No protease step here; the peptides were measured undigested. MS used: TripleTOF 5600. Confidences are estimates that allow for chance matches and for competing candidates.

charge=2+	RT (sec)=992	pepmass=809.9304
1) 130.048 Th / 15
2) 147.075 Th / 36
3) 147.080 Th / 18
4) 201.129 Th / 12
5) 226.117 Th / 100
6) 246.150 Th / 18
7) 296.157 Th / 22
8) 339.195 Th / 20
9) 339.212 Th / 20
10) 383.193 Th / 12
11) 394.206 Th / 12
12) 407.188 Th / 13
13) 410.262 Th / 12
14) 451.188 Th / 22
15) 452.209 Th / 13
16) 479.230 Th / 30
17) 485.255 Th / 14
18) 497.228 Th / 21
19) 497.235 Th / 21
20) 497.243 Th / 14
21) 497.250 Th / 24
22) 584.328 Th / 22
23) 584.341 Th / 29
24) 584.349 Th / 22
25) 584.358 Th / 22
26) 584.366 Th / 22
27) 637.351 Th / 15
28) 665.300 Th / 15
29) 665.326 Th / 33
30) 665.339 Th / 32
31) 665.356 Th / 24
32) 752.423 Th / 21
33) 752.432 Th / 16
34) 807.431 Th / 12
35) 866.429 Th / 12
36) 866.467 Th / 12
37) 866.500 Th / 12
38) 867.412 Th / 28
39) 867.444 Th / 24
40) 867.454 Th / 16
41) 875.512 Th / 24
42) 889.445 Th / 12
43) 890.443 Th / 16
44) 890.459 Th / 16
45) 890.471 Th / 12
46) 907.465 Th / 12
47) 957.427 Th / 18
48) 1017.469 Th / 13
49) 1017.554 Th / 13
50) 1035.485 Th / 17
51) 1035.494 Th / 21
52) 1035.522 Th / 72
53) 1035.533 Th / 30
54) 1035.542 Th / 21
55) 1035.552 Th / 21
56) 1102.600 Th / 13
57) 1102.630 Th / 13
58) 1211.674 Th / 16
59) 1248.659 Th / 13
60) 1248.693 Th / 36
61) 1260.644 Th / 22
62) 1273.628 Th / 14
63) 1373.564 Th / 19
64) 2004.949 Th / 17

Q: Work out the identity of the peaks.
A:
130.048 → y1-NH3+
147.075 → y1+
246.150 → y2+
296.157 → int(PPT)
383.193 → int(PPTS)
394.206 → int(PAPQ)
452.209 → int(EQPP)
497.235 → int(PPTSN)
584.341 → y5+
752.432 → y7+
866.467 → y8+
867.412 → b8+
1017.469 → b10-H2O+
1035.522 → b10+
1248.659 → y12+
1260.644 → b12+

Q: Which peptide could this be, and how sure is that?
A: {"IEQPPTSNPAPQIVQ": "confident, 99%"}

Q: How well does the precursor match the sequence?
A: That is an error of +6.2 ppm, since the calculated m/z is 809.9254.

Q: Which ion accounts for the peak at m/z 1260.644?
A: The peak at m/z 1260.644 comes from b12+, that is, the first 12 residues (IEQPPTSNPAPQ), charge 1+.